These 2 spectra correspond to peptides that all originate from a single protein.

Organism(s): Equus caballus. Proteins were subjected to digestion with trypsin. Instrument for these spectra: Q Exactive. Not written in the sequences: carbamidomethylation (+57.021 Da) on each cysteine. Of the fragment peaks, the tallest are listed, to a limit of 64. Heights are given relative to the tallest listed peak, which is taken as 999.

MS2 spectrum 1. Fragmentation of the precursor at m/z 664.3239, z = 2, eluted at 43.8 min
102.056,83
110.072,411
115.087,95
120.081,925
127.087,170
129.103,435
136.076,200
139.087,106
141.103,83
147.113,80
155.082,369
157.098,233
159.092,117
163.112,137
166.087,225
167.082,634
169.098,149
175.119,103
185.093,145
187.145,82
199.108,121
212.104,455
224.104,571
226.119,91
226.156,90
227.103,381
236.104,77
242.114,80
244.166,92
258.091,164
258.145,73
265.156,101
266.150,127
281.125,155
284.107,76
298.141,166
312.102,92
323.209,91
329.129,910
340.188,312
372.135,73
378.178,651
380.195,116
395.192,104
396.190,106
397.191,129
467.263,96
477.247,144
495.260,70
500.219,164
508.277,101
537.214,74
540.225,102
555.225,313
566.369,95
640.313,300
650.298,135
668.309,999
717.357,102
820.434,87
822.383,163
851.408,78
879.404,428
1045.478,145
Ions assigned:
166.087 → y1
265.156 → y2
258.091 → b2
329.129 → b3
555.225 → b5
668.309 → b6
822.383 → b8
879.404 → b9
537.214 → b5-H2O
650.298 → b6-H2O
1045.478 → b11-H2O
640.313 → a6
851.408 → a9
212.104 → int PGG
224.104 → int GPS-H2O
242.114 → int GPS
266.150 → int PAP
298.141 → int APE
340.188 → int PEL
395.192 → int PAPE
396.190 → int PGGPS
495.260 → int PGGPSV
508.277 → int PAPEL
102.056 → immonium E
120.081 → immonium F
Rank 1: CPAPELPGGPSVF (confident)

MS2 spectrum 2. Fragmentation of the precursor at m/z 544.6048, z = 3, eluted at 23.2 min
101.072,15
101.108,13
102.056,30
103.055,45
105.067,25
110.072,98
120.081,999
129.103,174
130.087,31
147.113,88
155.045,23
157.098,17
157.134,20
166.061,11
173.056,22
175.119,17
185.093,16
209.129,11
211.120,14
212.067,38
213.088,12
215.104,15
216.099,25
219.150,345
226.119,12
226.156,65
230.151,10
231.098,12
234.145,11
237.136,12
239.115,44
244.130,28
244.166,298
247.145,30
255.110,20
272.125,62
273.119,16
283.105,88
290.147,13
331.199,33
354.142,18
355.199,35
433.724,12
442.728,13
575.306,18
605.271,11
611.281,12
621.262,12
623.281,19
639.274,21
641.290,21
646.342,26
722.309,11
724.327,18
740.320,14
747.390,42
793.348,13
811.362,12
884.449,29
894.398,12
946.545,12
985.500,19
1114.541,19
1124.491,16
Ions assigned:
147.113 → y1
244.166 → y2
575.306 → y5
646.342 → y6
747.390 → y7
884.449 → y8
442.728 → y8++
985.500 → y9
1114.541 → y10
247.145 → b2
129.103 → y1-H2O
130.087 → y1-NH3
226.156 → y2-H2O
355.199 → y3-H2O
433.724 → y8-H2O++
219.150 → a2
157.098 → int GV
173.056 → int DG
211.120 → int TH-CO
213.088 → int ET-H2O
215.104 → int VD
231.098 → int ET
239.115 → int TH
272.125 → int VDG
101.108 → immonium K
102.056 → immonium E
110.072 → immonium H
120.081 → immonium F
Rank 1: FVDGVETHTATTEPK (confident)

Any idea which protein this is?
Immunoglobulin heavy constant mu (IGHM, H9GZQ9).

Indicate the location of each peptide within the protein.
CPAPELPGGPSVF (236-248), FVDGVETHTATTEPK (285-299).

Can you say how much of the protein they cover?
28 of 525 residues, which is 5%.